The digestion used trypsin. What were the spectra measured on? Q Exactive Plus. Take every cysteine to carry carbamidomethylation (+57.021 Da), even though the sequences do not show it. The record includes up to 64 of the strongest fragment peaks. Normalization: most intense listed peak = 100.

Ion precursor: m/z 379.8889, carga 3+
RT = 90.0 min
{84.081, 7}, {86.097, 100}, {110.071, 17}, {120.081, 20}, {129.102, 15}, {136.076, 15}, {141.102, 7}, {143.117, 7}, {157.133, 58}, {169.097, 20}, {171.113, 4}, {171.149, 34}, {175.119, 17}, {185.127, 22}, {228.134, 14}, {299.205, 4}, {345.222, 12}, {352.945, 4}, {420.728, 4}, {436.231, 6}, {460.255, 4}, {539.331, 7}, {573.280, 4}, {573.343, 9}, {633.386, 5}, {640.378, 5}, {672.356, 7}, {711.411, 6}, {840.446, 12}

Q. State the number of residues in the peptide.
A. Length: 10 residues.

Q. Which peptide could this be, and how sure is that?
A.
- AILPAVHFNR [0.99]

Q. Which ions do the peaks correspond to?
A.
175.119 → y1+ +R
436.231 → y3+ +FN
573.280 → y4+ +H
672.356 → y5+ +V
840.446 → y7+ +PA
420.728 → y7++
185.127 → b2+ +AI
157.133 → a2+
141.102 → int. PA-CO
143.117 → int. AV-CO
169.097 → int. PA
171.113 → int. AV
86.097 → Imm-L/I
110.071 → Imm-H
120.081 → Imm-F

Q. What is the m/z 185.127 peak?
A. The annotation at m/z 185.127 is b2+, which stands for the first 2 residues (AI), charge 1+.

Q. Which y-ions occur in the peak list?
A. y1, y3, y4, y5 and y7.